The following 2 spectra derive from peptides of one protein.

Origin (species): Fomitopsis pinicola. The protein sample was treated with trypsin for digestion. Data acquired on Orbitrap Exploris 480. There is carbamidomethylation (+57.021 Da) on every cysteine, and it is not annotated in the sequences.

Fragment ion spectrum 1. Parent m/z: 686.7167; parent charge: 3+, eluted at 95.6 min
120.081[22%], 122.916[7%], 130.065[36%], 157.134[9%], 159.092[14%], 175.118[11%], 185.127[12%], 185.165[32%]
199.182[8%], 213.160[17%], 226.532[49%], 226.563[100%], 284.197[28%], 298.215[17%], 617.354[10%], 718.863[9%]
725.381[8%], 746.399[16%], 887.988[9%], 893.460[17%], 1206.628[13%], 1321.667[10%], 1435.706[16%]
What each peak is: 175.12 y1 +R; 617.35 y4 +QWK; 746.40 y5 +E; 893.46 y6 +F; 1206.63 y9 +AEL; 1321.67 y10 +D; 1435.71 y11 +N; 887.99 y14++ +LIL; 213.16 b2 +VI; 284.20 b3 +A; 185.17 a2; 157.13 internal IA-CO; 185.13 internal IA; 298.22 internal IAL; 120.08 imm F; 159.09 imm W
Candidate sequences: {"VIALILNDAELFEQWKR": "confident"}

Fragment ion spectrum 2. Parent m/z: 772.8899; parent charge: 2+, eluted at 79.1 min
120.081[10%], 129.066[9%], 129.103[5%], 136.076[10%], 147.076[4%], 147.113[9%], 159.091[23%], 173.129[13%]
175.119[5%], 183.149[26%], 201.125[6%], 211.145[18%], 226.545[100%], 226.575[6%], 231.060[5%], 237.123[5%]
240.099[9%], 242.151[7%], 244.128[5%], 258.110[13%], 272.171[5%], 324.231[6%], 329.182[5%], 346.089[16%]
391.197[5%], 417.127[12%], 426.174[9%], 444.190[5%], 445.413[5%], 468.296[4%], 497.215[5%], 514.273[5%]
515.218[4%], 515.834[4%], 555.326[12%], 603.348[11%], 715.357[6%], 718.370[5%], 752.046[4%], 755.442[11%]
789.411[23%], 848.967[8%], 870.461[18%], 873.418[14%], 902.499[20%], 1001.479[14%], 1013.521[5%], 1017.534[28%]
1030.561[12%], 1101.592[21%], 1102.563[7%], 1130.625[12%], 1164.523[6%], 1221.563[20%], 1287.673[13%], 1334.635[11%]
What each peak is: 175.12 y1 +R; 391.20 y3 +SE; 603.35 y5 +VI; 718.37 y6 +D; 789.41 y7 +A; 902.50 y8 +I; 1030.56 y9 +Q; 1101.59 y10 +A; 1287.67 y11 +W; 258.11 b2 +EQ; 444.19 b3 +W; 515.22 b4 +A; 1013.52 y9-NH3; 240.10 b2-H2O; 426.17 b3-H2O; 497.22 b4-H2O; 159.09 imm W
Candidate sequences: {"EQWAQIADVISER": "confident"}

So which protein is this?
Aspartate aminotransferase (FOMPIDRAFT_1021172, S8EM07, Fomitopsis schrenkii).

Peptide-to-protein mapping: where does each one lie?
EQWAQIADVISER (204-216), VIALILNDAELFEQWKR (306-322).

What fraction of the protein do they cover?
That is 30 of 414 residues, so 7%.